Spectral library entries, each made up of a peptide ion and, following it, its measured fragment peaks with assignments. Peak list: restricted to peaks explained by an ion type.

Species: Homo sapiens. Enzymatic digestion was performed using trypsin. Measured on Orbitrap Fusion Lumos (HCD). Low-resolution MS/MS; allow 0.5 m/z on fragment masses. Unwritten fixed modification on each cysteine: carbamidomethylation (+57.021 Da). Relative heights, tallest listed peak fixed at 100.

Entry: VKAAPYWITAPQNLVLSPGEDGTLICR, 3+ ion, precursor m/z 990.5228
136.2;9 imm. Y
159.1;11 imm. W
186.1;13 b4++
299.1;10 b3
559.4;35 y10++
719.4;31 y6
777.6;26 b14++
834.5;12 y7
901.6;10 a8
929.5;10 b8
1020.5;18 y9
1021.4;10 y9 M+1
1101.5;22 b10
1102.6;14 b10 M+1
1117.5;100 y10
1118.6;54 y10 M+1
1204.6;55 y11
1205.6;31 y11 M+1
1317.6;42 y12
1318.6;21 y12 M+1
1416.6;10 y13
Assignment confidence: very high